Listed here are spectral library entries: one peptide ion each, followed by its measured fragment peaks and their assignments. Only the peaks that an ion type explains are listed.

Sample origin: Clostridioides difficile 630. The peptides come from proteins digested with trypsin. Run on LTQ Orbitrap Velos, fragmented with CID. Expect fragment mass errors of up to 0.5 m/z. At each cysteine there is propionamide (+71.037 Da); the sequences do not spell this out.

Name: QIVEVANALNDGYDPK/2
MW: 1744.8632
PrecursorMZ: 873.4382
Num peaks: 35
359.29 13 y3
452.33 10 b4-H2O
551.37 11 b5-H2O
552.35 17 b5-NH3
569.46 13 b5
579.28 18 y5
623.40 14 b6-NH3
640.48 14 b6
694.42 26 y6
737.42 9 b7-NH3
754.49 12 b7
807.57 12 b8-H2O
808.46 100 y7
809.39 17 y7 iso1
825.60 19 b8
864.56 55 p-H2O++
921.54 81 y8
922.57 13 y8 iso1
938.61 24 b9
992.57 46 y9
1106.61 72 y10
1107.65 10 y10 iso1
1167.70 14 b11
1177.64 89 y11
1178.66 21 y11 iso1
1276.74 28 y12
1370.77 19 b13-NH3
1387.92 30 b13
1388.91 16 b13 iso1
1405.77 33 y13
1406.84 12 y13 iso1
1484.83 64 b14-H2O
1485.86 34 b14-H2O iso1
1502.82 79 b14
1503.93 31 b14 iso1
Conf.: 99%